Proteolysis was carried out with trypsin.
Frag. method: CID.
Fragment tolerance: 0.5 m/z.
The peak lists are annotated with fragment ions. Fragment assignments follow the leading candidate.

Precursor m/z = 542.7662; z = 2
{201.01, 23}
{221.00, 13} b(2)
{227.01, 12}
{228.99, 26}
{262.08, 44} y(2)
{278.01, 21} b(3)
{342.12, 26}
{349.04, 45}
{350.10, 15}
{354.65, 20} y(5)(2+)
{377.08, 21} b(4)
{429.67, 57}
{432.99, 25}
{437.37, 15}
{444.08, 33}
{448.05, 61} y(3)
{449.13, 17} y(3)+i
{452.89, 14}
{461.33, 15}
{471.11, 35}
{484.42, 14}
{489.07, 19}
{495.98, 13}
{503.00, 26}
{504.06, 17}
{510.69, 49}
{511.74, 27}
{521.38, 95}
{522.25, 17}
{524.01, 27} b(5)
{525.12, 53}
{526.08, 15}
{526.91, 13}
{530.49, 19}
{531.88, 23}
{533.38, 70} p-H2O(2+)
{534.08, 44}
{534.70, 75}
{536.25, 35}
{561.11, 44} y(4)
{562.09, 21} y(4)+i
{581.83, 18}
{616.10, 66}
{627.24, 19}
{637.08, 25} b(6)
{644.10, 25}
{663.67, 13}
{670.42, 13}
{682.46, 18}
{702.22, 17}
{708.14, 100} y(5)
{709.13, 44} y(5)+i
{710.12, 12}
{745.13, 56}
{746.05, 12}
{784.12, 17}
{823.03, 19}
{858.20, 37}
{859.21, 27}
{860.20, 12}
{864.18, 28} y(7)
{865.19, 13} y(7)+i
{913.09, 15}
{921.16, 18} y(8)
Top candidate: YGGVM[Oxidation]LWSR 0.99
Calculated monoisotopic mass: 1083.5172 Da | Precursor mass error: +0.6 ppm | Cleavages seen: 7 of 8 | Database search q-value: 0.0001 | Observed mass: 1083.518 Da | Residues whose order the peaks leave open: S8-R9